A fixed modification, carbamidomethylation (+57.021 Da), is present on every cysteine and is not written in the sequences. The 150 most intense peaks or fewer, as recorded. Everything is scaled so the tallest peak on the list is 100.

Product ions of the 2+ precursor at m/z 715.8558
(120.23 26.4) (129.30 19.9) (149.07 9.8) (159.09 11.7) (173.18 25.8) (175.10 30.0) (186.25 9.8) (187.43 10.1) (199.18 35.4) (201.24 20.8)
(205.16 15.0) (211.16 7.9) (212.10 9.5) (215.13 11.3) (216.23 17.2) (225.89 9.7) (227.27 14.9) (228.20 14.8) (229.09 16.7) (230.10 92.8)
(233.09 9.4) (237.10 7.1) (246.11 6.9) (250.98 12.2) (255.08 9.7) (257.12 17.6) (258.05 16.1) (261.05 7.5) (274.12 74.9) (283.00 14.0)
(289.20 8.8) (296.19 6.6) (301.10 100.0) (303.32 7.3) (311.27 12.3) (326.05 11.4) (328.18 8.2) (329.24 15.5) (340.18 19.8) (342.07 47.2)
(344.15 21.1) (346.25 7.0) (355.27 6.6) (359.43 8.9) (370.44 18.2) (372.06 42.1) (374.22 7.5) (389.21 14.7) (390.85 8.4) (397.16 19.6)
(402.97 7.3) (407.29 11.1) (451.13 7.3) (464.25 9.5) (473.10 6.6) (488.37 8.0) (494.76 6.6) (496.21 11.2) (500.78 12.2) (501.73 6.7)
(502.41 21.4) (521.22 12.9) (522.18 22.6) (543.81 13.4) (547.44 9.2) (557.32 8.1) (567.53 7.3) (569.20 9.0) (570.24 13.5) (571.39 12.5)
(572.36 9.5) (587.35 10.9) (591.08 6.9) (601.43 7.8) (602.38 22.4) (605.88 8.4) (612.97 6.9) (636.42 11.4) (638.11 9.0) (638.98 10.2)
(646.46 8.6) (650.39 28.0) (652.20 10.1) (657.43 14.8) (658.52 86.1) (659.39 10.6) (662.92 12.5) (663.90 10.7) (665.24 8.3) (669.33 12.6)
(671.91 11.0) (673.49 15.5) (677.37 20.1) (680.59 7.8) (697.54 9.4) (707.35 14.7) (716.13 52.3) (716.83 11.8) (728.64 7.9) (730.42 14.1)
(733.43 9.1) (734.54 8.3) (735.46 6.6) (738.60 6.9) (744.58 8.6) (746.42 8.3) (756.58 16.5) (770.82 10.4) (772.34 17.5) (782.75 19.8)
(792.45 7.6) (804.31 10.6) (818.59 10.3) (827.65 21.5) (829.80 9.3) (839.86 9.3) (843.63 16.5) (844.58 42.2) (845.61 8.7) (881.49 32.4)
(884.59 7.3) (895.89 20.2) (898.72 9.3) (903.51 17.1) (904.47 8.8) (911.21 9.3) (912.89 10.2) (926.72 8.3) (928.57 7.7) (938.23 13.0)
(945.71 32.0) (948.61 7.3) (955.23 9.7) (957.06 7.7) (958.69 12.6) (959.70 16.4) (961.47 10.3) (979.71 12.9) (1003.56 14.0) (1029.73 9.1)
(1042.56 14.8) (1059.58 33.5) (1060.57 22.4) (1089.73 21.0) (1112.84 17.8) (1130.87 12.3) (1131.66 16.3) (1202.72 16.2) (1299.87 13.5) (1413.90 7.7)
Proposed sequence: [+43.0058]-DAAANTWGVLDVR [85%]
Modifications: carbamylation on the N-terminus
Monoisotopic mass: 1429.6950 Da
Explained intensity: 30%
Cleavages seen: 11 of 12
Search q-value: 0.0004
Observed mass: 1429.697 Da
Peak assignments:
y1 175.10
y2 274.12
y3 389.21
y4 502.41
y5 601.43
y6 658.52
y7 844.58
y8 945.71
y9 1059.58
b2 230.10
b3 301.10
b4 372.06
b6 587.35
b10 1042.56
y8-NH3 928.57
b2-H2O 212.10
b3-H2O 283.00
b6-H2O 569.20
b6-NH3 570.24
a4 344.15
y6 iso1 659.39
y7 iso1 845.61
y9 iso1 1060.57

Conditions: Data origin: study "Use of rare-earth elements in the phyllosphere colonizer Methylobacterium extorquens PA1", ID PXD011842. This sample is of Methylorubrum extorquens PA1 origin. Digestion: trypsin. The peptide ions were fragmented by HCD; the mass spectrometer was Orbitrap Fusion. Fragment m/z values are accurate only to about 0.5.